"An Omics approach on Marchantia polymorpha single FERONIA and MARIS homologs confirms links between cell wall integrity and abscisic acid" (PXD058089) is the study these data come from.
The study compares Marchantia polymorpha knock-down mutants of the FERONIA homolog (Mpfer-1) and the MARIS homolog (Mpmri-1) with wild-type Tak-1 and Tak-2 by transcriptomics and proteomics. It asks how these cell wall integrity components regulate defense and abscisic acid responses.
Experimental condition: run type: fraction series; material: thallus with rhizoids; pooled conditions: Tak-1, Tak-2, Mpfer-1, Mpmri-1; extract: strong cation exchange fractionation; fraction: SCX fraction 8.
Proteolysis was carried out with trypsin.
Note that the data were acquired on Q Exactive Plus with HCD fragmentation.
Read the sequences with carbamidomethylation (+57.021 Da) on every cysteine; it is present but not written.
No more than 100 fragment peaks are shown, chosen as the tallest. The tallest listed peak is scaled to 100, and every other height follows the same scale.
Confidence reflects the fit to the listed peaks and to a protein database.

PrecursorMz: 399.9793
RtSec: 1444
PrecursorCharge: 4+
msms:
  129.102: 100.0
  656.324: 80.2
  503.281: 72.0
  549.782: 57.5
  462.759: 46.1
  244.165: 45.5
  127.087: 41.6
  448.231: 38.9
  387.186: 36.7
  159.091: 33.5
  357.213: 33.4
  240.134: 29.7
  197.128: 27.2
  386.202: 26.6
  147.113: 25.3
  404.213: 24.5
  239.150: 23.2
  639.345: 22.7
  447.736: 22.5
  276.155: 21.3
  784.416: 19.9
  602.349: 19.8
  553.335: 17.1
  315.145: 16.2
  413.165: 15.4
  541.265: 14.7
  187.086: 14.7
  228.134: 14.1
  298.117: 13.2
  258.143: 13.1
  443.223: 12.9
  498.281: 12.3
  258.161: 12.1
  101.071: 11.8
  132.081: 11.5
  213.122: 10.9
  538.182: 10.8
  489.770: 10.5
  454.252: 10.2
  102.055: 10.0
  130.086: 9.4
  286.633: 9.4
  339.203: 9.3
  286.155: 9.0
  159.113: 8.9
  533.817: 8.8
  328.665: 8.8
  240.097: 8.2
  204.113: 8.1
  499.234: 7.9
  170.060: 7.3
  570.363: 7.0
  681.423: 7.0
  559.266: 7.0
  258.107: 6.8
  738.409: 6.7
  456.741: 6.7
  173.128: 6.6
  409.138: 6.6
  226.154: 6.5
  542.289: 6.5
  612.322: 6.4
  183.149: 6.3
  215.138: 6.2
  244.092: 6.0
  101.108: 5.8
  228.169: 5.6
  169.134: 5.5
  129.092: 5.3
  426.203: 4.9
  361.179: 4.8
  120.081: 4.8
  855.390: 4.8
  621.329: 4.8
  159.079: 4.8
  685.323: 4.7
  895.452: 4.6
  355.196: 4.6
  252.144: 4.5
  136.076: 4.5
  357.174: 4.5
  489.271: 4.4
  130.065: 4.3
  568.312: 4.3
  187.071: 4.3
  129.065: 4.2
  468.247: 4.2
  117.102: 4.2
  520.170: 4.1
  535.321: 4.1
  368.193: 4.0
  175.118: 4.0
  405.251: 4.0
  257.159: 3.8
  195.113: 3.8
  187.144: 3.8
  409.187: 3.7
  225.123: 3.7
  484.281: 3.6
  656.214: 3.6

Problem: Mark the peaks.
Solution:
147.113: y1
276.155: y2
404.213: y3
503.281: y4
252.144: y4^2
602.349: y5
228.169: b2
357.213: b3
553.335: b5
681.423: b6
405.251: b7^2
462.759: b8^2
498.281: b9^2
129.102: y1-H2O
130.086: y1-NH3
258.143: y2-H2O
386.202: y3-H2O
387.186: y3-NH3
339.203: b3-H2O
535.321: b5-H2O
454.252: b8-NH3^2
489.271: b9-H2O^2
489.770: b9-NH3^2
101.108: a1
357.174: internal VQE
443.223: internal KQDA
568.312: internal PVKQD
639.345: internal PVKQDA
101.071: imm. Q
102.055: imm. E

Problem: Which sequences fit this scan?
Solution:
* KVEPVKQDAVVQEK (very strong)

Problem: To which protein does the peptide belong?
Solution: CS domain-containing protein (AXG93_4697s1080, A0A176VQ92), residues 124 to 137.

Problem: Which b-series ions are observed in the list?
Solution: b2, b3, b5, b6, b7, b8 and b9.